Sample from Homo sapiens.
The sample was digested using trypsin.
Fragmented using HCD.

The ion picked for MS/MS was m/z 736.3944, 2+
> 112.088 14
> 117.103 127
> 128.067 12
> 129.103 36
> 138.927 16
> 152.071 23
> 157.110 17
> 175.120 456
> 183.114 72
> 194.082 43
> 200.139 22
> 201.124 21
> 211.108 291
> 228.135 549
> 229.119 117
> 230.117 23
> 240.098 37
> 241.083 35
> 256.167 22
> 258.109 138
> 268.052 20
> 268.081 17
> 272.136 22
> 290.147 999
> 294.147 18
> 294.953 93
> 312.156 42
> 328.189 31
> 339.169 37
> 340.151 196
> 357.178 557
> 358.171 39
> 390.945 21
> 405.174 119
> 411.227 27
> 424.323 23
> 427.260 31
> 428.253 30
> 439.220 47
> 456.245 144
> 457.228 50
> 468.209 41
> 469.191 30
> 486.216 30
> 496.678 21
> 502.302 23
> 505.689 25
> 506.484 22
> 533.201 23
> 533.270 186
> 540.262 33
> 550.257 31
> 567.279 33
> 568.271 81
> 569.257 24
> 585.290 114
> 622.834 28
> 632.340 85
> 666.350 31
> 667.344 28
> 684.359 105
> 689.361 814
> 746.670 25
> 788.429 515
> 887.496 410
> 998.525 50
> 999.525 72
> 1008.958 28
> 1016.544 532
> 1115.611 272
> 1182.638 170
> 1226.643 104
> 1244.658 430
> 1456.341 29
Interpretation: VQEVQ[+0.9840]VVGVKDDR - 0.99
Mods: deamidation on Q5
Calculated monoisotopic mass: 1470.7678 Da
Share of listed intensity explained: 86%
Backbone bonds with an ion: 11 of 12
Precursor neutral mass: 1470.774 Da
Order taken from the database: V1-Q2
Fragment annotation: R-NH3 immonium (112.088), y1-H2O (157.110), y1 (175.120), a2 (200.139), internal-EV-CO (201.124), b2-NH3 (211.108), b2 (228.135), internal-EV (229.119), internal-QE-CO (230.117), internal-QE-H2O (240.098), internal-VVG (256.167), internal-QE (258.109), y2-H2O (272.136), y2 (290.147), internal-VQ[+0.9840]V (328.189), b3-H2O (339.169), b3-NH3 (340.151), b3 (357.178), y3 (405.174), internal-VQ[+0.9840]VV (427.260), a4 (428.253), b4-NH3 (439.220), b4 (456.245), internal-EVQ[+0.9840]V (457.228), y4 (533.270), b5-H2O (567.279), b5 (585.290), y11²⁺ (622.834), y5 (632.340), b6-H2O (666.350), b6 (684.359), y6 (689.361), y7 (788.429), y8 (887.496), y9-H2O (998.525), y9 (1016.544), y10 (1115.611), b11 (1182.638), y11-H2O (1226.643), y11 (1244.658)